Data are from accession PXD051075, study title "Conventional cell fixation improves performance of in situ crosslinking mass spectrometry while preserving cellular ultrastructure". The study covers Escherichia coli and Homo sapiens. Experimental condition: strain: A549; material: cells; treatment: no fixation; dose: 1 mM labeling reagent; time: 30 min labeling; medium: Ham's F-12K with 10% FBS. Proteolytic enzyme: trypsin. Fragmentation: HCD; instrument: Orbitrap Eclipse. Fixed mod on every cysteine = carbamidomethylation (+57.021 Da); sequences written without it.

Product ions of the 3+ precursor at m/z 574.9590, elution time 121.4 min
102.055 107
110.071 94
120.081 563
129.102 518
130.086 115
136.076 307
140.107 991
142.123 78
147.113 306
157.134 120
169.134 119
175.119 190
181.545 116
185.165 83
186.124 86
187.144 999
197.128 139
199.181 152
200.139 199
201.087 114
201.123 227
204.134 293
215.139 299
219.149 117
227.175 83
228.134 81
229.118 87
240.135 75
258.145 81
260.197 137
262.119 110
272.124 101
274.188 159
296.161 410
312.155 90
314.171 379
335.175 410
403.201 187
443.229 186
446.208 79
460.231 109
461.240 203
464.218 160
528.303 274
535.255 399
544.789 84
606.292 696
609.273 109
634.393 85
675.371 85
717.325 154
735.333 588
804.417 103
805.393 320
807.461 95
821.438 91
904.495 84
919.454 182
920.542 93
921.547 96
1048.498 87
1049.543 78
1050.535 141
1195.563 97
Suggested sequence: TIEK[+56.0262]FEK[+56.0262]EAAEMGK, probability 0.90
PTMs: propionylation on K4 and propionylation on K7; Molecular formula: C76H123N17O26S; Calculated mass: 1721.8546 Da; Precursor mass error: +0.3 ppm; Explained intensity: 61%; Bonds covered: 11 of 13; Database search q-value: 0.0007; Order taken from the database: T1-I2, E3-K4
Peak assignments: 102.055 imm. E, 120.081 imm. F, 129.102 y1-H2O, 130.086 y1-NH3, 147.113 y1, 186.124 y2-H2O, 187.144 a2, 197.128 b2-H2O, 201.087 internal EA, 204.134 y2, 215.139 b2, 272.124 internal EAA, 296.161 internal EK[+56.0262]-H2O, 314.171 internal EK[+56.0262], 335.175 y3, 443.229 internal EK[+56.0262]F-H2O, 446.208 y4-H2O, 460.231 y8 2+, 461.240 internal EK[+56.0262]F, 464.218 y4, 528.303 b4, 535.255 y5, 606.292 y6, 675.371 b5, 717.325 y7-H2O, 735.333 y7, 804.417 b6, 919.454 y8, 1048.498 y9, 1195.563 y10